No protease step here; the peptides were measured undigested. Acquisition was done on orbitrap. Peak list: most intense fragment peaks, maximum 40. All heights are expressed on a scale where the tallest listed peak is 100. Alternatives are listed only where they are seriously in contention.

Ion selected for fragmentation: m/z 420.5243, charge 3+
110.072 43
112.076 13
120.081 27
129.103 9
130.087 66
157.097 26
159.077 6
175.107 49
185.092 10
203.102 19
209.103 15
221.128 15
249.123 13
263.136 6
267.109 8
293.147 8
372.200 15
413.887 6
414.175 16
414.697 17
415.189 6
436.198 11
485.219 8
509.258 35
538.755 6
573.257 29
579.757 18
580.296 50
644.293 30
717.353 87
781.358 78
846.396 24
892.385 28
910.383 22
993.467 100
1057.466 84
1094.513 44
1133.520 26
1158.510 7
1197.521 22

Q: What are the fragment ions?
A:
110.07 Imm-H
120.08 Imm-F
175.11 a2+
185.09 b2-H2O+
203.10 b2+
209.10 int(HA)
221.13 int(TF-CO)
249.12 int(TF)
267.11 int(EH)
372.20 y3-CH4SO+
414.18 int(FEH)
436.20 y3+
509.26 y4-CH4SO+
573.26 y4+
579.76 y9++
580.30 y5-CH4SO+
644.29 y5+
717.35 y6-CH4SO+
781.36 y6+
846.40 y7-CH4SO+
892.39 y7-H2O+
910.38 y7+
993.47 y8-CH4SO+
1057.47 y8+
1094.51 y9-CH4SO+
1158.51 y9+

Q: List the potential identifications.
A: TTFEHAHNM[Oxidation]R
Match probability: 99%
Alternatives: -

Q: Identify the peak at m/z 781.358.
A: You are looking at y6+ at m/z 781.358, which corresponds to the last 6 residues (HAHNMR), charge 1+.

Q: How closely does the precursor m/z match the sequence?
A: -0.2 ppm, based on a calculated m/z of 420.5244.

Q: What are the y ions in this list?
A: y3, y4, y5, y6, y7, y8 and y9.